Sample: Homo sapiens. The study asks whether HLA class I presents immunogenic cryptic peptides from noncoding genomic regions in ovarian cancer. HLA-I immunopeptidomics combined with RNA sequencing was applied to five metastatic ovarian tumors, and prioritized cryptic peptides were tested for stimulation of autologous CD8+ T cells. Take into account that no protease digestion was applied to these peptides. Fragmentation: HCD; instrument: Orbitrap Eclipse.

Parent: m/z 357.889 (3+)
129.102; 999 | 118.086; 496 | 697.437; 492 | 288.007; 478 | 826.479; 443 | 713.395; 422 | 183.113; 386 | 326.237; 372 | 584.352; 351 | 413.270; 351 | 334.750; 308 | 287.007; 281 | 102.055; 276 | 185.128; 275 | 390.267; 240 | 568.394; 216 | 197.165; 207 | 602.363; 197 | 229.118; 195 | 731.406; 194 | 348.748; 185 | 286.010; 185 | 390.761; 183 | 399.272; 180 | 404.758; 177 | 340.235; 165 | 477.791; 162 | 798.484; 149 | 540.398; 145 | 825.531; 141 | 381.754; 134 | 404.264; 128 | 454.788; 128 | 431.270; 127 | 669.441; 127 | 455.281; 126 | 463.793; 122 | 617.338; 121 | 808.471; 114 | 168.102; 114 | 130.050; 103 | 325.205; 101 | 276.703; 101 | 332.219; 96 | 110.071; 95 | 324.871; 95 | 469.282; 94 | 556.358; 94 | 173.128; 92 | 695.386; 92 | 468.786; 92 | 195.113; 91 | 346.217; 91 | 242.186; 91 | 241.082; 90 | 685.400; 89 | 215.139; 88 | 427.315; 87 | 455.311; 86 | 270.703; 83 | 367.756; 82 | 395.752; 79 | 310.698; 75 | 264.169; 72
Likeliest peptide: KLKRAVEEV 90%; KLGKRLEEV 10%
More than one peptide fits the precursor and some of the fragments.
Calculated mass: 1070.6448 Da
Explained intensity: 21%
Bonds covered: 4 of 8
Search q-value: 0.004
Species: Homo sapiens
Residues the ladder does not order: K1-L2, K3-V6
Peak assignments, assuming the first:
118.086 → y1
413.270 → b7^2
102.055 → Imm-E
229.118 → y2-18
348.748 → b6^2
404.758 → b7-17^2
340.235 → b6-17^2
477.791 → b8^2
825.531 → b7
404.264 → b7-18^2
469.282 → b8-17^2
468.786 → b8-18^2
242.186 → b2